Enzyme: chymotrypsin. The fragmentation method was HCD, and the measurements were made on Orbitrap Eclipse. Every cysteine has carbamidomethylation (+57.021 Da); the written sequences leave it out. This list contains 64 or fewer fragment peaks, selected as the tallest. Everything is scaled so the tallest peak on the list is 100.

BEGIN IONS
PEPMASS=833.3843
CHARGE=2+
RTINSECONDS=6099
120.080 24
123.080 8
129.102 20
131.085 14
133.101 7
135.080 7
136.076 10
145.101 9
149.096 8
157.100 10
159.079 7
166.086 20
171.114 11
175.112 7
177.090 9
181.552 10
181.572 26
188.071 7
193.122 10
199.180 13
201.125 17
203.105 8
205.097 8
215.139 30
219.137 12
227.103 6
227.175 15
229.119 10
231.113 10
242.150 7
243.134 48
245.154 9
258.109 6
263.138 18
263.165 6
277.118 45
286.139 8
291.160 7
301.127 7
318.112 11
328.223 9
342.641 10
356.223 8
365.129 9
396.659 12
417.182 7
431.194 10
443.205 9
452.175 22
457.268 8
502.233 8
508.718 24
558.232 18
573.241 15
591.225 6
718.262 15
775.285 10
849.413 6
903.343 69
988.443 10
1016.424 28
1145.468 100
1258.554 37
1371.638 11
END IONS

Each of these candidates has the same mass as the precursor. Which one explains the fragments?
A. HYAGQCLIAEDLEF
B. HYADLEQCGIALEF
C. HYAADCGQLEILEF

Option C, HYAADCGQLEILEF. b and y ions matched to peaks: 4 for A, 4 for B and 14 for C.

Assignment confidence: 0.99
Identified fragments:
m/z 1145.47: b10
m/z 903.34: b8
m/z 243.13: int(LE)
m/z 277.12: y2-H2O
m/z 1258.55: b11
m/z 215.14: int(LE-CO)
m/z 1016.42: b9
m/z 120.08: Imm-F
m/z 508.72: b9^2
m/z 452.18: b8^2
m/z 166.09: y1
m/z 558.23: b5
m/z 718.26: b6
m/z 573.24: b10^2
m/z 227.18: int(IL)
m/z 199.18: int(IL-CO)
m/z 1371.64: b12
m/z 136.08: Imm-Y
m/z 775.29: b7
m/z 443.21: b4
m/z 242.15: int(QL)
m/z 301.13: b2
m/z 258.11: int(AAD)